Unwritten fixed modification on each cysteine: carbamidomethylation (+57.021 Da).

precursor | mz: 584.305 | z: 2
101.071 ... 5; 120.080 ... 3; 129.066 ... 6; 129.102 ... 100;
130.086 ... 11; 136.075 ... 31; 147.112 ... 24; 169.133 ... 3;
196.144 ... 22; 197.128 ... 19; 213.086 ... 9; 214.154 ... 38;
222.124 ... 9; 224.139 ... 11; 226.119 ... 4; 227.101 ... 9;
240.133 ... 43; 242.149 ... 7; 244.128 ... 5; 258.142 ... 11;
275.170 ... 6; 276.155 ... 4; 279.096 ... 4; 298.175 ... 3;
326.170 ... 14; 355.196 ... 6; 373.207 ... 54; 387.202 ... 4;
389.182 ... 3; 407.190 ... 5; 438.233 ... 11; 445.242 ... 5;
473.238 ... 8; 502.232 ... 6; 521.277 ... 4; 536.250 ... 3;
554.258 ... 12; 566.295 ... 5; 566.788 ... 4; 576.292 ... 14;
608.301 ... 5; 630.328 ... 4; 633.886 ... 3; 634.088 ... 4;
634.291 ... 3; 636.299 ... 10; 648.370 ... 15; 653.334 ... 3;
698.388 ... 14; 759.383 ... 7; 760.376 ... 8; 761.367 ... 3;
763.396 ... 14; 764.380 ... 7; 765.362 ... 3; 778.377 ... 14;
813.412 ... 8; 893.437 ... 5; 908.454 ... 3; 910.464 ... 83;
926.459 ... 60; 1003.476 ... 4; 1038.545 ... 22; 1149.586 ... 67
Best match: EKPDIFYQK
Chance of being right: 98%
PTMs: none
Calculated monoisotopic mass: 1166.5972 Da
Share of listed intensity explained: 45%
Bond coverage: 6 of 8
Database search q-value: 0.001
Stretches of unproven order: E1-K2, I5-F6
Fragment ions:
- 101.07: imm(Q)
- 120.08: imm(F)
- 129.10: y1-H2O
- 130.09: y1-NH3
- 136.08: imm(Y)
- 147.11: y1
- 227.10: b4-NH3++
- 240.13: b2-H2O
- 258.14: b2
- 275.17: y2
- 326.17: int(PDI)
- 355.20: b3
- 438.23: y3
- 473.24: int(PDIF)
- 636.30: int(PDIFY)
- 698.39: y5
- 813.41: y6
- 893.44: b7
- 910.46: y7
- 1003.48: b8-H2O
Likely also present: QIYDKFPEK (2+, m/z 584.31): b2 242.15, y2 276.16, y3 373.21, y5 648.37, y6 763.40, y7 926.46

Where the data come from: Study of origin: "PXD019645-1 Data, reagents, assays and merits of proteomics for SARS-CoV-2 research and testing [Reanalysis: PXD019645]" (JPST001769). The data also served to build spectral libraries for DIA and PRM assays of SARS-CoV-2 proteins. Enzyme: trypsin. The instrument in this experiment was Orbitrap Fusion Lumos.